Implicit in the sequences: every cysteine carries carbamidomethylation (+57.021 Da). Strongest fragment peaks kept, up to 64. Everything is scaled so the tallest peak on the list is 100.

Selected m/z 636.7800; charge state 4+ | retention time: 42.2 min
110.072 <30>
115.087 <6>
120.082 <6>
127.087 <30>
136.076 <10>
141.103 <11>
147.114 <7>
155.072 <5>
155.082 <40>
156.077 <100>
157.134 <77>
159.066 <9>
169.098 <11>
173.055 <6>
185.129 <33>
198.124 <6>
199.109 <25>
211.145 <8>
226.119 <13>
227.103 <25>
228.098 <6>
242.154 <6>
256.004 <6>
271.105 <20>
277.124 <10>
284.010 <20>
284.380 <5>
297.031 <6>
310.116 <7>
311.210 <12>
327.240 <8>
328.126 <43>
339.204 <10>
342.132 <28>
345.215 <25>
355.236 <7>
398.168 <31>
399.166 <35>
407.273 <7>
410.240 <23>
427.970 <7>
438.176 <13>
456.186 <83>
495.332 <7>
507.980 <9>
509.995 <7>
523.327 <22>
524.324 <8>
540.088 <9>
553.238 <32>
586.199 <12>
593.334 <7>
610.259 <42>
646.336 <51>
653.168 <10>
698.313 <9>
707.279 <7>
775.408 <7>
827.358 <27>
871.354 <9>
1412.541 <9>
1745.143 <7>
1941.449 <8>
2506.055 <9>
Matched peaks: {"110.072": "Imm-H", "127.087": "int. GP-CO", "141.103": "int. PA-CO", "155.082": "int. GP", "156.077": "y(1)", "157.134": "a(2)", "169.098": "int. PA", "173.055": "int. DG", "185.129": "b(2)", "199.109": "int. PE-CO", "226.119": "int. GPA", "227.103": "int. PE", "271.105": "y(2)", "277.124": "y(6)^2+", "310.116": "y(3)-H2O", "327.240": "a(4)", "328.126": "y(3)", "339.204": "int. LGPA", "342.132": "int. PED", "355.236": "b(4)", "398.168": "int. PGAGD", "399.166": "y(4)", "438.176": "y(5)-H2O", "456.186": "y(5)", "495.332": "a(6)", "523.327": "b(6)", "553.238": "y(6)", "586.199": "int. PEDED", "610.259": "y(7)", "707.279": "y(8)-H2O"}
Sequence: ALLGPAPEDEDERPEAEDGPGAGDH
Probability correct: 0.90
Calculated mass: 2543.1048 Da
Mass error: -5.5 ppm
Explained intensity: 69%
Cleavages seen: 10 of 24
Protein match: KIF-binding protein (KIFBP, Q96EK5)
Residues: 48-72
Organism: Homo sapiens
Order not fixed by the main ion series: A1-L2, L3-G4, P5-A6, P7-D18

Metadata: Sampled organism(s): Homo sapiens. How were the ions fragmented? By HCD.